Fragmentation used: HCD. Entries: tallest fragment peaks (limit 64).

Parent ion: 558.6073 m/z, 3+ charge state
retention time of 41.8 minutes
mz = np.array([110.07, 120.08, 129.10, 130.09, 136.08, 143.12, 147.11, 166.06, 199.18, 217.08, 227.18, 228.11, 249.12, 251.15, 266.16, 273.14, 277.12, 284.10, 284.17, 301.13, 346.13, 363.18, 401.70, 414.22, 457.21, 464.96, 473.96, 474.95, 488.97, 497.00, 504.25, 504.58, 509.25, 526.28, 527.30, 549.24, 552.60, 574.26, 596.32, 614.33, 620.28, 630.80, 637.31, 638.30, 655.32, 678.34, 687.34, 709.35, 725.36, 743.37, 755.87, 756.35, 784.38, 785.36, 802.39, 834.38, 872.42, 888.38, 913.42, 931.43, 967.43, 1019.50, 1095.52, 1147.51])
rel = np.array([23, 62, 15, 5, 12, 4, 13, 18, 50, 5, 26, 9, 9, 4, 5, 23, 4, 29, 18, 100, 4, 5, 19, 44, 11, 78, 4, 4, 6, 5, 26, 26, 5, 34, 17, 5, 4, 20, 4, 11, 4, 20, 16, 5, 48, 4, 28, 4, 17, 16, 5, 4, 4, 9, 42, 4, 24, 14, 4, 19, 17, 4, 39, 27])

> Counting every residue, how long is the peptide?
It contains 13 residues.

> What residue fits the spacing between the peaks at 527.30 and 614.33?
The step is 87.03; serine (S) has residue mass 87.03 and matches it.

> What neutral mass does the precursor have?
Result 1672.800 Da; calc: (m/z − 1.00728) × 3.

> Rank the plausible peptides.
YHLLSEEFENQHK
Reliability: very strong
Not ruled out: n/a

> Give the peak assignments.
301.13 (b2), 120.08 (Imm-F), 199.18 (LL-CO internal), 655.32 (y5), 414.22 (b3), 802.39 (y6), 526.28 (y4), 687.34 (y11^2), 1147.51 (y9), 504.58 (y12^3+i), 504.25 (y12^3), 227.18 (LL internal), 872.42 (b7), 273.14 (a2), 110.07 (Imm-H), 630.80 (y10^2), 574.26 (y9^2), 931.43 (y7), 401.70 (y6^2), 284.17 (y2), 725.36 (b6-H2O), 527.30 (b4), 743.37 (b6), 637.31 (y5-H2O), 129.10 (y1-H2O), 147.11 (y1), 136.08 (Imm-Y), 614.33 (b5), 457.21 (y7-H2O^2), 785.36 (y6-NH3), 249.12 (EF-CO internal), 217.08 (SE internal), 130.09 (y1-NH3), 509.25 (y4-NH3), 363.18 (b6-H2O^2), 266.16 (y2-H2O), 755.87 (y12^2), 251.15 (HL internal), 678.34 (y11-H2O^2), 784.38 (y6-H2O), 277.12 (EF internal), 552.60 (parent-H2O^3), 596.32 (b5-H2O), 346.13 (SEE internal), 1019.50 (b8), 913.42 (y7-H2O)